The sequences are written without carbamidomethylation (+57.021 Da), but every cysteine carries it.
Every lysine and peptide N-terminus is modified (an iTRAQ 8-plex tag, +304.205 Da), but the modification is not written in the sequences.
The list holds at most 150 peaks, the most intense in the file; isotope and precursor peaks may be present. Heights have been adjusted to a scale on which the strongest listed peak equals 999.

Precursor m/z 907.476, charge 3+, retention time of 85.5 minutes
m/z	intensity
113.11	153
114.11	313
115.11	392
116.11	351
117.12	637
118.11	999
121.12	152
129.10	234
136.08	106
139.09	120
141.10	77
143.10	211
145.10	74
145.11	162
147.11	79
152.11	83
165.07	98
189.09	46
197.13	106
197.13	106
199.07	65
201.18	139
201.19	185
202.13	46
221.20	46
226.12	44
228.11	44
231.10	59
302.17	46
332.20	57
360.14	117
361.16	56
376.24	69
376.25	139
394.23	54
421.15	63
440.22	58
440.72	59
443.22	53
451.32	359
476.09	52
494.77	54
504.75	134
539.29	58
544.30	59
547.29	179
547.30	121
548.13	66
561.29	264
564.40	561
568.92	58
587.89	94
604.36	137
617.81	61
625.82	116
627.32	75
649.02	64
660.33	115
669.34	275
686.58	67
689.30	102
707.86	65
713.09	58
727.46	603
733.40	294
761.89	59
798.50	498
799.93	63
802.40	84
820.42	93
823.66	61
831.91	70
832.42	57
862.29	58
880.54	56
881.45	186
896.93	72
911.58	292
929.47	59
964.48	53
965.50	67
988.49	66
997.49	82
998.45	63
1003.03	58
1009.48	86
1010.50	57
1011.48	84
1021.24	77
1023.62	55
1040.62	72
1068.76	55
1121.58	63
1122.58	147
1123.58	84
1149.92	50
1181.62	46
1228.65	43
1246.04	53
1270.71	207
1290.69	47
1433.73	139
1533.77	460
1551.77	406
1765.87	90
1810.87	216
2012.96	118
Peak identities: 113.11 reporter ion, 114.11 reporter ion, 115.11 reporter ion, 116.11 reporter ion, 117.12 reporter ion, 118.11 reporter ion, 136.08 immonium Y, 376.25 b1, 451.32 y1, 564.40 y2, 604.36 b3, 727.46 y3, 733.40 b4, 798.50 y4, 911.58 y5, 1040.62 y6, 1121.58 b7, 1270.71 y8, 1433.73 b10-NH3, 1533.77 b11-H2O, 1551.77 b11
Possible sequences:
1. ADLEM[+15.9949]QIESLTEELAYLK | fairly high, 90%
Modifications: oxidation on M5 | Elemental formula: C106[13C]14H198N26[15N]2O40S | Calculated mass: 2719.4451 Da | Intensity explained: 49% | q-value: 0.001 | Protein match: Keratin, type I cytoskeletal 10 (KRT10, P13645) | Position in protein: 267-284 | Neutral mass: 2719.406 Da

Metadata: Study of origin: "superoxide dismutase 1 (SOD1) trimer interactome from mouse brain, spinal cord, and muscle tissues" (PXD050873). The biological source of the sample is Mus musculus. Sample details: genotype: wild type; material: skeletal muscle; extract: bead-bound proteins from SOD1 pull-down. Proteins were subjected to digestion with trypsin. Instrument of acquisition: 5800 TOF/TOF.